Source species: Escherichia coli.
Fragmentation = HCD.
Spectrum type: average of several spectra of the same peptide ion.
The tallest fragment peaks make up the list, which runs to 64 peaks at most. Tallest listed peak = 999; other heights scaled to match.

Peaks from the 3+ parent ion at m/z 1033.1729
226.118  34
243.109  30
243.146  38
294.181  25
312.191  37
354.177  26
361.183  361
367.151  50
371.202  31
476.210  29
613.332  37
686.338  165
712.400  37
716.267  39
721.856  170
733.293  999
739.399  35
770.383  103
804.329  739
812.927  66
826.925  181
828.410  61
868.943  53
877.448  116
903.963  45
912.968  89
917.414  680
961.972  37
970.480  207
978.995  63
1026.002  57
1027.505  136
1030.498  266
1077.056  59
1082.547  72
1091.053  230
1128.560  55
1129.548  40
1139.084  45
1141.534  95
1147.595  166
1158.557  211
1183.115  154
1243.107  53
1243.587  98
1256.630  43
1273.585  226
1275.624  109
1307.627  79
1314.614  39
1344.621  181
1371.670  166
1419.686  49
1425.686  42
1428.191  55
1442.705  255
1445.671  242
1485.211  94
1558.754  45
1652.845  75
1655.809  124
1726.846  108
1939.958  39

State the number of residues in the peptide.
27 residues in total.

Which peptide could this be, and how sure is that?
KNQLEVMREQDAPITADQLLAPC[+57.0215]DGER (99%)

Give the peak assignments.
ion	m/z
y6	733.293
y7	804.329
y8	917.414
y3	361.183
y9	1030.498
b12	1442.705
y13	1445.671
b19 2+	1091.053
y11	1273.585
y10	1158.557
b17 2+	970.480
b14 2+	826.925
y12	1344.621
b12 2+	721.856
b11	1371.670
b20 2+	1147.595
b11 2+	686.338
b21 2+	1183.115
precursor-NH3 3+	1027.505
y15	1655.809
b15 2+	877.448
y16	1726.846
b13 2+	770.383
y10-NH3	1141.534
y26 2+	1485.211
b16 2+	912.968
y23 2+	1307.627
b14	1652.845
b19-NH3 2+	1082.547
y15 2+	828.410
b18-NH3 2+	1026.002
y25 2+	1428.191
b15-NH3 2+	868.943
y6 2+	367.151
y25-NH3 2+	1419.686
b20-NH3 2+	1139.084
b16-H2O 2+	903.963
y14	1558.754
b12-NH3	1425.686
b17	1939.958
y6-NH3	716.267
b2	243.146
int. PIT	312.191
b5	613.332
b6	712.400
b17-NH3 2+	961.972
b2-NH3	226.118
b3	371.202
int. NQ	243.109
y4	476.210
b3-NH3	354.177
int. PIT-H2O	294.181